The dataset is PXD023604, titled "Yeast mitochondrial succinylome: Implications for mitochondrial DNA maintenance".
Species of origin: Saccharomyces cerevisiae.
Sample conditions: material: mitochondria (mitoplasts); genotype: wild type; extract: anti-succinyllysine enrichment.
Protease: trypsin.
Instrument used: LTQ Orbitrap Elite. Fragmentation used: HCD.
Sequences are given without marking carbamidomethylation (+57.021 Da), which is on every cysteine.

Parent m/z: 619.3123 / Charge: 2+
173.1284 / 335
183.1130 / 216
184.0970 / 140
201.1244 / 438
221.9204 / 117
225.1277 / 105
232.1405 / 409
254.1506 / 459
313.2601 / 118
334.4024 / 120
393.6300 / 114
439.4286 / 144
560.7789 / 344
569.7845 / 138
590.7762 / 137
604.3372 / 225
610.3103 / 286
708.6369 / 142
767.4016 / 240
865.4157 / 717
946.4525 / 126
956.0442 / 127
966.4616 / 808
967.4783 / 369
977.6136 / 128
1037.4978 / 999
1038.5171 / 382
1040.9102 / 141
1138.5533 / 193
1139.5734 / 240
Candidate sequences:
1. VTATGDNTFVGR	90%
Error: +0.1 ppm | Matched intensity: 63% | Cleavages seen: 5 of 11 | Observed mass: 1236.610 Da | Termini: one end was not made by the enzyme
Peak assignments:
173.1284 / 335 (a2)
183.1130 / 216 (b2-H2O)
184.0970 / 140 (none)
201.1244 / 438 (b2)
221.9204 / 117 (none)
225.1277 / 105 (none)
232.1405 / 409 (y2)
254.1506 / 459 (b3-H2O)
313.2601 / 118 (none)
334.4024 / 120 (none)
393.6300 / 114 (none)
439.4286 / 144 (none)
560.7789 / 344 (y11-H2O++)
569.7845 / 138 (y11++)
590.7762 / 137 (none)
604.3372 / 225 (none)
610.3103 / 286 (prec-H2O++)
708.6369 / 142 (none)
767.4016 / 240 (none)
865.4157 / 717 (y8)
946.4525 / 126 (none)
956.0442 / 127 (none)
966.4616 / 808 (y9)
967.4783 / 369 (none)
977.6136 / 128 (none)
1037.4978 / 999 (y10)
1038.5171 / 382 (none)
1040.9102 / 141 (none)
1138.5533 / 193 (y11)
1139.5734 / 240 (none)